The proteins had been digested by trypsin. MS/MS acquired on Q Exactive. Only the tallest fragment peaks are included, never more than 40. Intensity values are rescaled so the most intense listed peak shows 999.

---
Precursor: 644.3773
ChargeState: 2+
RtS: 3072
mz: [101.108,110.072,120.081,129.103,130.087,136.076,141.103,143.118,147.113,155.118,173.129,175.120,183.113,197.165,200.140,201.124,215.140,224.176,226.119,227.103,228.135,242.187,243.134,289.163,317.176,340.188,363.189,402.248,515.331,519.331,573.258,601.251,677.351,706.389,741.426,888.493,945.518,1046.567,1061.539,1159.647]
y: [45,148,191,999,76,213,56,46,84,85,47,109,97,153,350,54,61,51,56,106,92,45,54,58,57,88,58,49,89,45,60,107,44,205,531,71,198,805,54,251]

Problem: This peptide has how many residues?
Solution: Its length is 12 residues.

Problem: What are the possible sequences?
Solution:
1) KITGFPEILGGR: 99%

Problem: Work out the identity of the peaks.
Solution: 1046.57: y10; 741.43: y7; 1159.65: y11; 945.52: y9; 120.08: immonium F; 175.12: y1; 227.10: int PE; 228.14: int LGG; 515.33: y5; 340.19: int PEI; 888.49: y8; 215.14: int IT; 289.16: y3; 243.13: int EI; 224.18: b2-H2O; 402.25: y4; 101.11: a1; 242.19: b2

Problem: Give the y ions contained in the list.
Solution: y1, y3, y4, y5, y7, y8, y9, y10 and y11.